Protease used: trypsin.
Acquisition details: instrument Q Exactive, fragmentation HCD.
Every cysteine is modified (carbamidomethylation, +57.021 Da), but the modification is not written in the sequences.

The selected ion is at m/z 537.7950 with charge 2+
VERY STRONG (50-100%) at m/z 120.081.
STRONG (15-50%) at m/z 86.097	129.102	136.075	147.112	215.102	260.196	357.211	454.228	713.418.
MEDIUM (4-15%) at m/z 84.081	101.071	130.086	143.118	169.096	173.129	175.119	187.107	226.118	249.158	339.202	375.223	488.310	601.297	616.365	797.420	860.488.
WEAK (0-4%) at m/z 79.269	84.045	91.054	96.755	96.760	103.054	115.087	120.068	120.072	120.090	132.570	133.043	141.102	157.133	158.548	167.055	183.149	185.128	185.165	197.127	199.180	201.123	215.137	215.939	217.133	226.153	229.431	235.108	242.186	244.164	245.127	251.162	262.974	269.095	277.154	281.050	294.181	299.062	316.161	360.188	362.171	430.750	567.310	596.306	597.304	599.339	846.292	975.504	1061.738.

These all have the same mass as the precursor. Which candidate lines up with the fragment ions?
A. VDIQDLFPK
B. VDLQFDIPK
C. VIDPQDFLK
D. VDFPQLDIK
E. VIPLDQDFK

Option D: VDFPQLDIK. Matched b and y ions per candidate: 6 for A, 6 for B, 3 for C, 12 for D and 3 for E.

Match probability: 99%
Fragment ions: [(84.05, "Q-NH3 immonium"), (84.08, "K-NH3 immonium"), (86.10, "L/I immonium"), (101.07, "Q immonium"), (120.08, "F immonium"), (129.10, "y(1)-H2O"), (130.09, "y(1)-NH3"), (147.11, "y(1)"), (187.11, "a(2)"), (215.10, "b(2)"), (217.13, "int FP-CO"), (226.12, "int PQ"), (242.19, "y(2)-H2O"), (245.13, "int FP"), (260.20, "y(2)"), (339.20, "int PQL"), (357.21, "y(6)^2+"), (362.17, "b(3)"), (375.22, "y(3)"), (430.75, "y(7)^2+"), (454.23, "int PQLD"), (488.31, "y(4)"), (567.31, "int PQLDI"), (599.34, "y(5)-NH3"), (616.37, "y(5)"), (713.42, "y(6)"), (860.49, "y(7)"), (975.50, "y(8)")]